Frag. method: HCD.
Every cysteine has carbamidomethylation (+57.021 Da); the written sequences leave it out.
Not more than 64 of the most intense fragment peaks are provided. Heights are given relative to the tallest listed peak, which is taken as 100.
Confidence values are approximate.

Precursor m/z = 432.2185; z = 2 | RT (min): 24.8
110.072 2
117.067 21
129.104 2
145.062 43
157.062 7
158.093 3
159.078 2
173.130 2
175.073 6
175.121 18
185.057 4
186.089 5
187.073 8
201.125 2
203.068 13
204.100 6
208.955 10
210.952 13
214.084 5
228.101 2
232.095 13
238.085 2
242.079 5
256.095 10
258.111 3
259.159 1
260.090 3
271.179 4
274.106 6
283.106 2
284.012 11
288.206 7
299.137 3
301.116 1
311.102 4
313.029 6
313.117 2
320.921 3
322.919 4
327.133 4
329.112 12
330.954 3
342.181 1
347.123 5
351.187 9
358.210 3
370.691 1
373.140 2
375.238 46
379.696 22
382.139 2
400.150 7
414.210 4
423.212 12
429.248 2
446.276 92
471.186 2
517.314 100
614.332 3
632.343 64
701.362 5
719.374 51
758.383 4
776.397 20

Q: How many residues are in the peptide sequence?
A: 9 residues.

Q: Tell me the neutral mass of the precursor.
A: Neutral mass: 862.422 Da; formula: (m/z − 1.00728) × 2.

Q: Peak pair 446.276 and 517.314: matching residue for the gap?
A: The gap is 71.038, which matches alanine (A), residue mass 71.037.

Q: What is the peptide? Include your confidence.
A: SGSDAASIR
Confidence: very strong

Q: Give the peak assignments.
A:
175.121: y1+ +R
288.206: y2+ +I
375.238: y3+ +S
446.276: y4+ +A
517.314: y5+ +A
259.159: y5++
632.343: y6+ +D
719.374: y7+ +S
776.397: y8+ +G
145.062: b2+ +SG
232.095: b3+ +S
347.123: b4+ +D
158.093: y1-NH3+
271.179: y2-NH3+
358.210: y3-NH3+
429.248: y4-NH3+
614.332: y6-H2O+
701.362: y7-H2O+
351.187: y7-H2O++
758.383: y8-H2O+
379.696: y8-H2O++
214.084: b3-H2O+
329.112: b4-H2O+
400.150: b5-H2O+
471.186: b6-H2O+
117.067: a2+
204.100: a3+
423.212: p-H2O++
159.078: AS internal
173.130: SI-CO internal
175.073: SD-CO internal
185.057: SD-H2O internal
187.073: DA internal
201.125: SI internal
203.068: SD internal
242.079: GSD-H2O internal
256.095: SDA-H2O internal
258.111: DAA internal
260.090: GSD internal
274.106: SDA internal

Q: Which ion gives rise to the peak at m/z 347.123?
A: Identity of m/z 347.123: b4+ - the first 4 residues (SGSD), charge 1+.

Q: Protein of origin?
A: Very long-chain specific acyl-CoA dehydrogenase, mitochondrial (ACADVL, P49748), residues 221 to 229; the same sequence is also encoded elsewhere (other genes: 1).